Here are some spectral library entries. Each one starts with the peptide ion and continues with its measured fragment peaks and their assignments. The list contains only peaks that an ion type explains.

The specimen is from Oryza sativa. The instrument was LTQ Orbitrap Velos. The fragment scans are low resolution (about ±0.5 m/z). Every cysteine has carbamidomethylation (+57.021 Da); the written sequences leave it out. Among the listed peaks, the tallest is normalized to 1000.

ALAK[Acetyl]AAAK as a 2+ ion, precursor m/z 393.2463
156.97;246 = a2
184.99;316 = b2
289.04;90 = y3
301.24;237 = y6++
357.99;103 = y7++
360.17;145 = y4
426.25;38 = b4
497.26;64 = b5
568.34;42 = b6
601.39;1000 = y6
602.36;220 = y6 iso1
622.36;21 = b7-NH3
639.41;35 = b7
Certainty: 99%

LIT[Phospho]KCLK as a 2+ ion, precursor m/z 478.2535
199.05;362 = a2
226.97;259 = b2
380.32;38 = a3
420.22;61 = y3
712.28;406 = y5-NH3
713.29;101 = y5-NH3 iso1
729.35;1000 = y5
730.32;390 = y5 iso1
842.41;95 = y6
843.45;31 = y6 iso1
Certainty: 95%